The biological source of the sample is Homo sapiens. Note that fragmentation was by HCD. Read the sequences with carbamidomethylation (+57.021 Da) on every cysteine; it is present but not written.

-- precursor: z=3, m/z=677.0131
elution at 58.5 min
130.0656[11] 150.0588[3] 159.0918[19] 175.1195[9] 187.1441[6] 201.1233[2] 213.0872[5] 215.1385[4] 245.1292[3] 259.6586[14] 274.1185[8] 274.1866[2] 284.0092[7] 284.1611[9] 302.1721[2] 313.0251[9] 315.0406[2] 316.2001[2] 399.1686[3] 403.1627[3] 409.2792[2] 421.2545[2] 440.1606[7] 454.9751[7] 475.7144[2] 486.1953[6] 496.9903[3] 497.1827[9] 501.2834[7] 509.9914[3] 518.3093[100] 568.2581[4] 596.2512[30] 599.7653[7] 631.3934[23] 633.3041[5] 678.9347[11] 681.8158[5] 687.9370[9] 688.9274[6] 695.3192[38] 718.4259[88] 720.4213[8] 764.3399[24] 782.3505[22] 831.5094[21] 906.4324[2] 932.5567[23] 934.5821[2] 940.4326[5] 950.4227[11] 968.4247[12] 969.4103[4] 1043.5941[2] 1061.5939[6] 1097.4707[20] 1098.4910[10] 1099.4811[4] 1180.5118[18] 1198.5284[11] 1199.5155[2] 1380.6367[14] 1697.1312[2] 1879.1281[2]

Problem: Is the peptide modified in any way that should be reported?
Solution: Yep: acetylation on the N-terminus.

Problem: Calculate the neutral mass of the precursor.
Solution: 2028.017 Da, i.e. (m/z − 1.00728) × 3.

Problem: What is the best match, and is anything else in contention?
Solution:
1. (+42.01)-MEHGVVSWETLSIPFVR 99%

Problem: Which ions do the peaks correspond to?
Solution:
518.31 y(4)
718.43 y(6)
695.32 b(6)
596.25 b(5)
764.34 b(7)-H2O
932.56 y(8)
631.39 y(5)
782.35 b(7)
831.51 y(7)
1097.47 b(9)
159.09 immonium W
1180.51 b(10)-H2O
259.66 y(4)^2
1380.64 b(12)-H2O
968.42 b(8)
950.42 b(8)-H2O
1198.53 b(10)
175.12 y(1)
497.18 b(4)
284.16 int(TLS-H2O)
274.12 int(SW)
440.16 b(3)
501.28 y(4)-NH3
599.77 b(10)^2
187.14 int(TL-CO)
1061.59 y(9)
940.43 a(8)
568.26 a(5)
215.14 int(TL)
245.13 int(PF)
403.16 int(SWE)
421.25 y(3)
475.71 b(8)-H2O^2
201.12 int(LS)
316.20 y(5)^2
274.19 y(2)
1043.59 y(9)-H2O
302.17 int(TLS)